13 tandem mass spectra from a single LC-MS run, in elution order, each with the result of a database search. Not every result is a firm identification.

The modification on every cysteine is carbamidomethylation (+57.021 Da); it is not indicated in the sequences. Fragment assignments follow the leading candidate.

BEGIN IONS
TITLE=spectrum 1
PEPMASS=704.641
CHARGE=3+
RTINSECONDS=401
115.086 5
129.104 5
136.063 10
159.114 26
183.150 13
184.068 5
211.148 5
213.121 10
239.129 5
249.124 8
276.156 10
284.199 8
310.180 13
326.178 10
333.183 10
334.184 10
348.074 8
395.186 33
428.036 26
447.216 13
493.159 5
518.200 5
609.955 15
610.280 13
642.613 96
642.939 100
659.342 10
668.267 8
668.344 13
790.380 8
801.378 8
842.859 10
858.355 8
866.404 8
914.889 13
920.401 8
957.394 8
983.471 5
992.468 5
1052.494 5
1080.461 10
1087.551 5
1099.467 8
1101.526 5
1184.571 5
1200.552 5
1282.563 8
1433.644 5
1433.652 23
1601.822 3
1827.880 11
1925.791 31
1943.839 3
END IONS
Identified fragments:
y_2 +EK 276.156
y_3 +G 333.183
y_4 +N 447.216
y_13 1433.644
y_16²⁺ +LDS(ph) 914.889
y_17 +P 1925.791
y_1-H2O 129.104
y_8-H3PO4 801.378
y_13-H3PO4²⁺ 668.344
b_12-H3PO4 1282.563
a_2 159.114
Match: SVPLDS(ph)PPRPSS(ph)ADVNGEK
Assignment confidence: 60%
Competing matches: SVPLDS(ph)PPRPS(ph)SADVNGEK (15%); S(ph)VPLDSPPRPSS(ph)ADVNGEK (10%)
The fragments leave the site open.

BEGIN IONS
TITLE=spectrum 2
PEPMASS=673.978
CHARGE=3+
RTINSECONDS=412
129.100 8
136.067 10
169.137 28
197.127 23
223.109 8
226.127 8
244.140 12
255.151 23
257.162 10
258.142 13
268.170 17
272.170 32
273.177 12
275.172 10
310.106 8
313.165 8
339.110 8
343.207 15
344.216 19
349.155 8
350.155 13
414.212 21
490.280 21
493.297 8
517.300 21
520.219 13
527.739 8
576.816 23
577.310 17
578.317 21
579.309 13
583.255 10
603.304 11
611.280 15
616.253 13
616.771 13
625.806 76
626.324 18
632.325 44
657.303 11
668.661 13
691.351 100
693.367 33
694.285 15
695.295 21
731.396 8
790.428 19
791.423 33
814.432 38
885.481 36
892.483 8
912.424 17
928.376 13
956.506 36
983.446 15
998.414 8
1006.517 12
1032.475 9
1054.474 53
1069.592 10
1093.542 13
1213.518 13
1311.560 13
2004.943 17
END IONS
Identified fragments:
y_2 +PR 272.170
y_3 +A 343.207
y_4 +F 490.280
y_5 +S 577.310
y_6 +N 691.351
y_7 +V 790.428
b_2 +RS 244.140
b_8 928.376
b_2-H2O 226.127
b_3-H3PO4 313.165
b_4-H3PO4 414.212
b_6-H2O 694.285
b_12-H2O 1311.560
Match: RSS(ph)TVTSESNTVNSFAPR
Assignment confidence: 45%
Competing matches: RSSTVTS(ph)ESNTVNSFAPR (20%); RSST(ph)VTSESNTVNSFAPR (15%); RS(ph)STVTSESNTVNSFAPR (10%)
The fragments leave the site open.

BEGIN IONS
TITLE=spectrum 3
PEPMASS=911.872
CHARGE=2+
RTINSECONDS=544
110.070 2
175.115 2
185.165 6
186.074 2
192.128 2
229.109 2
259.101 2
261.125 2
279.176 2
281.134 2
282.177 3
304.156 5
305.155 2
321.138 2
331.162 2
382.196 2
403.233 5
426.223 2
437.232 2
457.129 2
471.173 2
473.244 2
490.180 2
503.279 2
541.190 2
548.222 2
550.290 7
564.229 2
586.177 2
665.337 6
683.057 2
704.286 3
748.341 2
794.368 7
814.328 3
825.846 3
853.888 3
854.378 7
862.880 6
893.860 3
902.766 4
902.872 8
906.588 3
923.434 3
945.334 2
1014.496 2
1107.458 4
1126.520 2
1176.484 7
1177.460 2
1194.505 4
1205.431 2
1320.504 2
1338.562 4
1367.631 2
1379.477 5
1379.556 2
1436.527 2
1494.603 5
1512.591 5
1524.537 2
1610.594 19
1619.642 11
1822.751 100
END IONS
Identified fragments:
y_2 +ER 304.156
y_3 +V 403.233
y_4 +F 550.290
y_5 +D 665.337
y_6 +E 794.368
y_9 +S(ph)DE 1205.431
y_11 +SS 1379.477
y_12 +G 1436.527
y_14 +SS 1610.594
y_9-H3PO4 1107.458
y_10-H3PO4 1194.505
y_12-H3PO4 1338.562
y_14-H3PO4 1512.591
b_3-H2O 282.177
a_2 185.165
prec-H3PO4²⁺ 862.880
prec-H2O²⁺ 902.872
int VSSG 331.162
Match: IVSSGSSS(ph)DEEDFVER
Assignment confidence: 95%
Competing matches: none found
Modified residues: phosphorylation on S8; Matched intensity: 32%

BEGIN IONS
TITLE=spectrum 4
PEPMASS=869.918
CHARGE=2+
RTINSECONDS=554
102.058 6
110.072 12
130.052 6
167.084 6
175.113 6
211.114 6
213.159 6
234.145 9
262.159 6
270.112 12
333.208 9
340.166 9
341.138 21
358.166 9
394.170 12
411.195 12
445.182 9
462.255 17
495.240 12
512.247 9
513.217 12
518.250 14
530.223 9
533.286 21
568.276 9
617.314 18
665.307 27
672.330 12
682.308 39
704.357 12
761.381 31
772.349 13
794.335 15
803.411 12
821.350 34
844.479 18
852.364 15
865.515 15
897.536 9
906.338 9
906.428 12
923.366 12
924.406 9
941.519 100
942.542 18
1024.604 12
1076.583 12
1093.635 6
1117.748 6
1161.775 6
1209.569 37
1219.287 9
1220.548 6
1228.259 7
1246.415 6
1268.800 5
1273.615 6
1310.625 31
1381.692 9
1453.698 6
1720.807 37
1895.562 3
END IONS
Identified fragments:
y_2 +SK 234.145
y_3 +V 333.208
y_4 +E 462.255
y_5 +A 533.286
y_8 +PTI 844.479
y_9 +P 941.519
y_11 +ST(ph) 1209.569
y_12 +T 1310.625
b_4 358.166
b_3-NH3 270.112
b_4-H2O 340.166
b_4-NH3 341.138
b_5-H2O 411.195
b_6-H2O 512.247
Match: QGTAATST(ph)PPTIAEVSK
Assignment confidence: 80%
Competing matches: QGTAATS(ph)TPPTIAEVSK (20%)
The fragments leave the site open.

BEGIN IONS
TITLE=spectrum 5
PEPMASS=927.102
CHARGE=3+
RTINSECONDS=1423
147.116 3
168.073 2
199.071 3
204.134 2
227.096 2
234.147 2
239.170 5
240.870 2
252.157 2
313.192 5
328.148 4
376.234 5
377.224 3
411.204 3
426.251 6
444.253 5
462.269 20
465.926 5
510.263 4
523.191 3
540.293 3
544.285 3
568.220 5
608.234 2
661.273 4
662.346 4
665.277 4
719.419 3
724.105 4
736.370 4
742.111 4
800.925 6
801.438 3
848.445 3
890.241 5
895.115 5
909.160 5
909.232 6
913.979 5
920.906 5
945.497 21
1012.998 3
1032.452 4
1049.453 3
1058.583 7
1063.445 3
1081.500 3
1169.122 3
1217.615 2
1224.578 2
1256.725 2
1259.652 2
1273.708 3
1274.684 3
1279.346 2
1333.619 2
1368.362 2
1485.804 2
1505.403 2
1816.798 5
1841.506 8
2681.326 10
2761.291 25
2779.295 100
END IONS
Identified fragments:
y_1 +K 147.116
y_2 +S 234.147
y_8 848.445
y_9 +P 945.497
y_10 +L 1058.583
y_12 +SK 1273.708
y_15²⁺ +PTE 800.925
y_17²⁺ +PE 913.979
y_23²⁺ 1217.615
y_14-H2O 1485.804
b_2-H2O 199.071
b_11-H3PO4 1081.500
b_17-H2O 1816.798
Match: ESEPS(ph)KSGAPEPTESKLPELAETASK
Assignment confidence: 35%
Competing matches: ES(ph)EPSKSGAPEPTESKLPELAETASK (30%); ESEPSKS(ph)GAPEPTESKLPELAETASK (20%)
The fragments leave the site open.

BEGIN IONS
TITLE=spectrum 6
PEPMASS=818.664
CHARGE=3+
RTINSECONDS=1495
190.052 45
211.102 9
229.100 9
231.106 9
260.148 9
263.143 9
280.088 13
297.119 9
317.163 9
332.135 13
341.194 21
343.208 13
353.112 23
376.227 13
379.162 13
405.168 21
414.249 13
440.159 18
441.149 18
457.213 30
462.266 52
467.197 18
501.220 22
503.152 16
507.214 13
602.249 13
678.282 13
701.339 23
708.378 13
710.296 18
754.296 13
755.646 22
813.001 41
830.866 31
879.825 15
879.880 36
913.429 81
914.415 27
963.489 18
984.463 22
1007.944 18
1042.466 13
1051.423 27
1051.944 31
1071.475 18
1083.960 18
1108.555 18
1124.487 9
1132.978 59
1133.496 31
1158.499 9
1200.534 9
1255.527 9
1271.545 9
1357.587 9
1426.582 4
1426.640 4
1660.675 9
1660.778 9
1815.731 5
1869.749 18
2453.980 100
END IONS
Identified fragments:
y_3 +HGK 341.194
y_4 +C 501.220
y_6 +SI 701.339
y_8 +PD 913.429
y_8²⁺ 457.213
y_9 +A 984.463
y_10 +S 1071.475
y_11 +S 1158.499
y_20²⁺ 1051.423
y_21²⁺ +Y 1132.978
y_21³⁺ 755.646
b_1 +(ac)-M(ox) 190.052
b_2 +Y 353.112
y_17-H3PO4²⁺ 830.866
y_18-NH3 1869.749
y_21-H3PO4²⁺ 1083.960
prec-NH3³⁺ 813.001
int YSQ 379.162
int YSQQ 507.214
Match: (ac)-M(ox)YSQQGTGAS(ph)FSSAPDSICHGK
Assignment confidence: 60%
Competing matches: (ac)-M(ox)YSQQGT(ph)GASFSSAPDSICHGK (15%); (ac)-M(ox)YSQQGTGASFS(ph)SAPDSICHGK (10%)
The fragments leave the site open.

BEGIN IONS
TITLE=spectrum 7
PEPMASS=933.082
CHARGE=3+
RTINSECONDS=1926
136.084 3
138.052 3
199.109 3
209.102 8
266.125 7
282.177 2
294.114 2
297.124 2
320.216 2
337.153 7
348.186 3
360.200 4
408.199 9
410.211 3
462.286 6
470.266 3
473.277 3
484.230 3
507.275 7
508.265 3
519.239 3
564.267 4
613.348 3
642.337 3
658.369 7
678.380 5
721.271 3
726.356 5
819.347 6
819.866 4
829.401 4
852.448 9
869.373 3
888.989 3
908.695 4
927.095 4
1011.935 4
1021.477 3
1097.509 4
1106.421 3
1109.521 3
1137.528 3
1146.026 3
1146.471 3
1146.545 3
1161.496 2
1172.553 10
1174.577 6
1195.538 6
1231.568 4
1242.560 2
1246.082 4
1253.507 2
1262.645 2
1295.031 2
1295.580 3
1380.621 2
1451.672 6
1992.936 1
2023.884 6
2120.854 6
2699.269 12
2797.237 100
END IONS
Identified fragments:
y_4 360.200
y_5 +L 473.277
y_7 +NA 658.369
y_9 +GH 852.448
y_20 2120.854
y_23²⁺ +VGL 1195.538
b_2 +AH 209.102
b_3 +G 266.125
b_5 +AA 408.199
b_6 +V 507.275
y_15-H3PO4 1451.672
y_15-H3PO4²⁺ 726.356
y_20-H3PO4²⁺ 1011.935
y_23-H3PO4²⁺ 1146.545
y_26-H3PO4²⁺ 1246.082
prec-H2O³⁺ 927.095
prec 2797.237
Match: AHGAAVGLPTEEDMGNS(ph)EVGHNALGAGR
Assignment confidence: 90%
Competing matches: none found
Modified residues: phosphorylation on S17; Matched intensity: 53%

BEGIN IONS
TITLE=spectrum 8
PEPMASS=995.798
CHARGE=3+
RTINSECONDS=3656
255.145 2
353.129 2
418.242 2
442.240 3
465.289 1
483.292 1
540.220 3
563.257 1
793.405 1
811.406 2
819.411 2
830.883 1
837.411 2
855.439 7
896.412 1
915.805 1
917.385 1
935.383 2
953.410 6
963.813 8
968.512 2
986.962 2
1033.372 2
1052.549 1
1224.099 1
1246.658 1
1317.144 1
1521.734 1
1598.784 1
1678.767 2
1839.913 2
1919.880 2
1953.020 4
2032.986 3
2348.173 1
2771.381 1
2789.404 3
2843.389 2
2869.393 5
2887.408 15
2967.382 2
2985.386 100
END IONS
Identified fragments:
y_4 540.220
y_8 953.410
y_23²⁺ 1317.144
b_5 563.257
b_15 1678.767
b_16²⁺ +I 896.412
b_17 +Q 1919.880
b_18 +I 2032.986
y_4-H3PO4 442.240
y_8-H3PO4 855.439
y_8-H2O 935.383
y_9-H3PO4 968.512
b_3-H3PO4 255.145
b_5-H3PO4 465.289
b_15-H2O²⁺ 830.883
b_22-H3PO4 2348.173
prec 2985.386
Match: KGS(ph)PLPSSYTLDSQHIQIPTSQPTS(ph)R
Assignment confidence: 35%
Competing matches: KGSPLPSSY(ph)TLDSQHIQIPTSQPTS(ph)R (20%); KGS(ph)PLPSSYTLDSQHIQIPTSQPT(ph)SR (15%); KGSPLPSSY(ph)TLDSQHIQIPTSQPT(ph)SR (10%)
The fragments leave the site open.

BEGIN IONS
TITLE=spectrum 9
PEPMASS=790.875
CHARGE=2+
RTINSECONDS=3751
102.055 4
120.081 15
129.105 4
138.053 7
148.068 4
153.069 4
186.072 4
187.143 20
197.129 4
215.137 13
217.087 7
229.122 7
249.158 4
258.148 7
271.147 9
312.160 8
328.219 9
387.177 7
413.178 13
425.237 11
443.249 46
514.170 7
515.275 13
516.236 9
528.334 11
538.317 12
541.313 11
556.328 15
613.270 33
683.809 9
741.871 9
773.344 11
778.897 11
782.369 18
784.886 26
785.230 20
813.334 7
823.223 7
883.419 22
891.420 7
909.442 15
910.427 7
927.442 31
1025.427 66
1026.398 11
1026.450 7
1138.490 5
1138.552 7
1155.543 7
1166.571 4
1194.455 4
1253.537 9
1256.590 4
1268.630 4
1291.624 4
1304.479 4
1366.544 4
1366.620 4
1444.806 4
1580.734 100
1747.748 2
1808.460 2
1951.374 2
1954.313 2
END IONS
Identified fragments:
y_5 613.270
y_7 +EA 813.334
y_9 +PD 1025.427
y_10 +L 1138.490
y_11 +D 1253.537
y_12 +L 1366.620
y_12²⁺ 683.809
b_2 +TL 215.137
b_3 +L 328.219
b_4 +D 443.249
b_5 +L 556.328
b_11 1166.571
y_5-H3PO4 515.275
y_9-H3PO4 927.442
y_11-H3PO4 1155.543
y_12-H3PO4 1268.630
b_2-H2O 197.129
b_4-H2O 425.237
b_5-H2O 538.317
a_2 187.143
a_5 528.334
prec-NH3²⁺ 782.369
prec 1580.734
immonium E 102.055
Match: TLLDLPDEAPTTS(ph)K
Assignment confidence: 65%
Competing matches: TLLDLPDEAPT(ph)TSK (20%); TLLDLPDEAPTT(ph)SK (15%)
The fragments leave the site open.

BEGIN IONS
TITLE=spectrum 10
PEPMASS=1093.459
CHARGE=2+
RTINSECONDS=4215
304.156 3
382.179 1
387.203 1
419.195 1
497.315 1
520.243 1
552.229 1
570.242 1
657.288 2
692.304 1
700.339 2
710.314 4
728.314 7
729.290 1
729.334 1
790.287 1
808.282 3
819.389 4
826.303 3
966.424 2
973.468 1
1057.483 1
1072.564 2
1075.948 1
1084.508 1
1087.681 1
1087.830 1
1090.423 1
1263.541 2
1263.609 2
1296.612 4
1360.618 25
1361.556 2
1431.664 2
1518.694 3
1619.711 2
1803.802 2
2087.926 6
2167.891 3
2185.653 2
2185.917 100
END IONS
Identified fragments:
y_2 +ER 304.156
y_3 +D 419.195
y_4 +T 520.243
y_6 +WL 819.389
y_7 +M(ox) 966.424
y_11 1360.618
y_12 +A 1431.664
y_13 +S 1518.694
y_14 +T 1619.711
y_16 +PS 1803.802
b_9 826.303
y_11-CH4SO 1296.612
b_5-H3PO4 382.179
b_7-H3PO4 570.242
b_8-H3PO4 657.288
b_9-H3PO4 728.314
b_9-H2O 808.282
prec 2185.917
Match: ASGS(ph)PSTSAPPAEM(ox)WLTDER
Assignment confidence: 75%
Competing matches: AS(ph)GSPSTSAPPAEM(ox)WLTDER (20%)
The fragments leave the site open.

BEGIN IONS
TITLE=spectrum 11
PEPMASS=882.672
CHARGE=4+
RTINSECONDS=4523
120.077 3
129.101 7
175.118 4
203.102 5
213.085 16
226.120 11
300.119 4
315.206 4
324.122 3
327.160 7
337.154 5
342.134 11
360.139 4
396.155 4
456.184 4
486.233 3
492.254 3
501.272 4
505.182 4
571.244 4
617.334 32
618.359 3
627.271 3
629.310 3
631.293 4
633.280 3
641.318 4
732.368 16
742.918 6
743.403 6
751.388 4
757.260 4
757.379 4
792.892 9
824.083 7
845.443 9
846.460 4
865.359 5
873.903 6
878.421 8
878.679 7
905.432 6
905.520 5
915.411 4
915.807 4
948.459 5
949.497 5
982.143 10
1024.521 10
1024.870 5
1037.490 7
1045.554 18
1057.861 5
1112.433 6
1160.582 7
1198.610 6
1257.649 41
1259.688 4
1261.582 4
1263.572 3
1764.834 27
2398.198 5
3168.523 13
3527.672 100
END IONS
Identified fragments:
y_1 +R 175.118
y_6 617.334
y_7 +D 732.368
y_8 +L 845.443
y_10 +SL 1045.554
y_11 +D 1160.582
y_12 +P 1257.649
y_14²⁺ +VK 742.918
y_22 2398.198
y_29 3168.523
b_3 +ETE 360.139
b_2-H2O 213.085
b_3-H2O 342.134
b_10-H2O 1112.433
a_2 203.102
prec-NH3⁴⁺ 878.421
int PDS 300.119
prec-NH3⁴⁺ 13C 878.679
Match: ETEPQTEDEAPRAPS(ph)PIDVKPDSLLDGNSLAR
Assignment confidence: 75%
Competing matches: ETEPQT(ph)EDEAPRAPSPIDVKPDSLLDGNSLAR (10%)
The fragments leave the site open.

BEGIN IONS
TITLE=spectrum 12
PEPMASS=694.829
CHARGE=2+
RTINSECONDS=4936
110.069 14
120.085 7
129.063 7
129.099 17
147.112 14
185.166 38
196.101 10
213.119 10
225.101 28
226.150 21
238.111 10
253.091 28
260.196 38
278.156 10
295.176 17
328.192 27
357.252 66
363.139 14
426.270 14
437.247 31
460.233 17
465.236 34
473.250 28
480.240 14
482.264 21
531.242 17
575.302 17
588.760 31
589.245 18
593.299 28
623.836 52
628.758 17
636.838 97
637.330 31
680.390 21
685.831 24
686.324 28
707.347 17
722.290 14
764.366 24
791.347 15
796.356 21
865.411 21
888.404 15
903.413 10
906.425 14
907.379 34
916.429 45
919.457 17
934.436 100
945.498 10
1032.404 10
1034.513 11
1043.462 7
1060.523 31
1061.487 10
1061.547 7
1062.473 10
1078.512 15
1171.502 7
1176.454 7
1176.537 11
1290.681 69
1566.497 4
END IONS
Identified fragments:
y_2 +KL 260.196
y_3 +P 357.252
y_7 796.356
y_9 +HQ 1061.487
y_9²⁺ 531.242
y_10²⁺ +D 588.760
b_3 +VID 328.192
b_5 +HQ 593.299
b_6 +N 707.347
b_7 +G 764.366
b_8 +T 865.411
b_9 +S(ph) 1032.404
y_4-H3PO4 426.270
y_8-H2O 906.425
y_8-NH3 907.379
y_9-H2O 1043.462
y_10-H3PO4 1078.512
b_5-H2O 575.302
b_9-H3PO4 934.436
a_2 185.166
prec-H2O²⁺ 685.831
prec-NH3²⁺ 686.324
int DH 253.091
immonium H 110.069
Match: VIDHQNGTS(ph)PKL
Assignment confidence: 98%
Competing matches: none found
Modified residues: phosphorylation on S9; Matched intensity: 44%

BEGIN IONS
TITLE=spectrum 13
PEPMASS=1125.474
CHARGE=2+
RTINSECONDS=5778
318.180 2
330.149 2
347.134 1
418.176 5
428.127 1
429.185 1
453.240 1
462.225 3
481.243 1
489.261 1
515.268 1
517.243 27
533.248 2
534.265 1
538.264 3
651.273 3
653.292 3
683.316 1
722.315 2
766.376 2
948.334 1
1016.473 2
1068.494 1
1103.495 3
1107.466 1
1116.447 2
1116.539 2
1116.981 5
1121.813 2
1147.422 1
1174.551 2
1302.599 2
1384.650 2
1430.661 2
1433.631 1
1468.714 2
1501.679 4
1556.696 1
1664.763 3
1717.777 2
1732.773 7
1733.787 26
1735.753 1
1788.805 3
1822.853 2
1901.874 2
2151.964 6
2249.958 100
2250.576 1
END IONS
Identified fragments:
y_3 +GNK 318.180
y_4 +Y 481.243
y_5 +G 538.264
y_6 +D 653.292
y_7 +L 766.376
y_9 +SY 1016.473
y_10 +S 1103.495
y_11 +A 1174.551
y_12 +Q 1302.599
y_13 +Q 1430.661
y_14 +A 1501.679
y_15 +Y 1664.763
y_17 +SA 1822.853
b_3 +S(ph)PY 428.127
y_16-H2O 1717.777
b_3-H3PO4 330.149
b_6-H3PO4 651.273
b_7-H3PO4 722.315
prec-NH3²⁺ 1116.981
prec 2249.958
Match: S(ph)PYSAYAQQASSYLDGYGNK
Assignment confidence: 98%
Competing matches: none found
Modified residues: phosphorylation on S1; Matched intensity: 57%

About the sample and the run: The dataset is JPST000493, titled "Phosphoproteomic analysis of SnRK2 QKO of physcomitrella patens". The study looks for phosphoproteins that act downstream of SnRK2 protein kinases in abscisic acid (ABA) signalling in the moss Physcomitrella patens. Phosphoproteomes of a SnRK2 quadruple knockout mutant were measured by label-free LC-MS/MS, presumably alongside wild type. The digest was prepared with trypsin. The instrument in this experiment was TripleTOF 5600.